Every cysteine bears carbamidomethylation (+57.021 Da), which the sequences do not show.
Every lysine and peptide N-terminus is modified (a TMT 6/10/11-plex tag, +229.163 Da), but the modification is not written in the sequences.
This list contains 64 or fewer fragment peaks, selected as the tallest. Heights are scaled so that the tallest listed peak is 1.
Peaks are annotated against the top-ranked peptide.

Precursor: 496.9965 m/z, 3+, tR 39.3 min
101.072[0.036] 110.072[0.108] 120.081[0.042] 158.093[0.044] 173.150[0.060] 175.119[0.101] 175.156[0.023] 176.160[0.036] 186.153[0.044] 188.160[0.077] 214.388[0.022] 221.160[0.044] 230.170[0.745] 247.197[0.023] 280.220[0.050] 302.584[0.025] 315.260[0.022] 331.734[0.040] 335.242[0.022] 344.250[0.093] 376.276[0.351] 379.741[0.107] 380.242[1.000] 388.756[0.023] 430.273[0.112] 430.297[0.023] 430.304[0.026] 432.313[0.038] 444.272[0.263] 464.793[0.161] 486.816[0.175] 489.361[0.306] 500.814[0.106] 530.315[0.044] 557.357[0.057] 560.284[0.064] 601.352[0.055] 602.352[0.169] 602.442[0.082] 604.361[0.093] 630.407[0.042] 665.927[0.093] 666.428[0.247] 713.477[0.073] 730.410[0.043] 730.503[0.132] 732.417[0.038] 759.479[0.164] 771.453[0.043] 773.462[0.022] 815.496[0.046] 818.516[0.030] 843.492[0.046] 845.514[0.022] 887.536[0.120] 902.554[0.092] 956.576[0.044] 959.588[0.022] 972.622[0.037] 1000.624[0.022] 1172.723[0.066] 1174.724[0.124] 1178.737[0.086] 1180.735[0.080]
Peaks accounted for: y1 at 376.276 | y2 at 489.361 | y3 at 602.442 | y4 at 730.503 | y6 at 902.554 | b3 at 759.479 | b3²⁺ at 380.242 | b4 at 887.536 | b4²⁺ at 444.272 | b5 at 1000.624 | b5²⁺ at 500.814 | b6²⁺ at 557.357 | y4-NH3 at 713.477 | a5 at 972.622 | imm(Q) at 101.072 | intact tag at 230.170
Suggested sequence: KGDQILK - high, 99%
Modifications: only the fixed ones; Elemental formula: C59[13C]12H124N13[15N]3O17; Theoretical neutral mass: 1487.9644 Da; Precursor mass error: +2.2 ppm; Explained intensity: 54%; Protein: Titin (Ttn, A2ASS6); Taxon: Mus musculus

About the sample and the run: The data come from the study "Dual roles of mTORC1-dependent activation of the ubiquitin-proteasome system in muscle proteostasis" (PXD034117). Source species: Mus musculus. Experimental condition: material: skeletal muscle. Enzymatic digestion was performed using trypsin. Recorded on Q Exactive HF.